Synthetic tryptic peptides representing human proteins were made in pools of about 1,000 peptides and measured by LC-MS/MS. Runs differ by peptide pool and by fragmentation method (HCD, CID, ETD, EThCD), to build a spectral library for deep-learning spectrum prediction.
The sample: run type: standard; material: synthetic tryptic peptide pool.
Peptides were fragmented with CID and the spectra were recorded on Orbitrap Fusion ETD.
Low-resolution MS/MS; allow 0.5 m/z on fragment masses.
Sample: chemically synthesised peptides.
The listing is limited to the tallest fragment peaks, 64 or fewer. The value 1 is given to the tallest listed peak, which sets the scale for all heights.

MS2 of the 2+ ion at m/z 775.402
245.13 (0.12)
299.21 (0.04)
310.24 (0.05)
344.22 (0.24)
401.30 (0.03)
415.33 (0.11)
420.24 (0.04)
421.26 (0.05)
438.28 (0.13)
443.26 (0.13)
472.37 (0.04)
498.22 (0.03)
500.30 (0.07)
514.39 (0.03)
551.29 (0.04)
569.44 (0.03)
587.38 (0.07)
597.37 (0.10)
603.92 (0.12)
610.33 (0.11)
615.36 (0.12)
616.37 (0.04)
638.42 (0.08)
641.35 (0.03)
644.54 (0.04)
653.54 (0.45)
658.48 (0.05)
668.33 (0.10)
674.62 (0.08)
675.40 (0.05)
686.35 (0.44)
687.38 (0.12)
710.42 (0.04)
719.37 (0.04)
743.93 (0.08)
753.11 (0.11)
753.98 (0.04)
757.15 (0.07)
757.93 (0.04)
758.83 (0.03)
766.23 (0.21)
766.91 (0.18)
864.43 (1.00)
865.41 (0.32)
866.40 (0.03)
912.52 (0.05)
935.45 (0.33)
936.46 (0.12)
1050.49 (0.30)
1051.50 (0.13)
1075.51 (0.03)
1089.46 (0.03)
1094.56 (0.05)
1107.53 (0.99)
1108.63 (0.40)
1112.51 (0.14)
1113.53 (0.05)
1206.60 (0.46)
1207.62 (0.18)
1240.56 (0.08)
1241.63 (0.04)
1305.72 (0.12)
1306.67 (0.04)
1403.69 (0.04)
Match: LMVVGDAPESIQYK, probability 0.99
Molecular formula: C69H112N16O22S | Intensity explained: 86% | Bond coverage: 11 of 13 | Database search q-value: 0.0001 | Order not shown by the fragments: L1-M2, P8-E9
Explained peaks:
245.13,b2
310.24,y2
344.22,b3
415.33,a4
420.24,y3-H2O
421.26,y3-NH3
438.28,y3
443.26,b4
472.37,a5
500.30,b5
551.29,y4
587.38,a6
597.37,b6-H2O
603.92,y11^2
615.36,b6
616.37,b6 iso1
638.42,y5
653.54,y12^2
668.33,b7-H2O
686.35,b7
687.38,b7 iso1
766.23,precursor-H2O^2
864.43,y7
865.41,y7 iso1
912.52,b9
935.45,y8
936.46,y8 iso1
1050.49,y9
1051.50,y9 iso1
1089.46,y10-H2O
1094.56,b11-H2O
1107.53,y10
1108.63,y10 iso1
1112.51,b11
1113.53,b11 iso1
1206.60,y11
1207.62,y11 iso1
1240.56,b12
1241.63,b12 iso1
1305.72,y12
1306.67,y12 iso1
1403.69,b13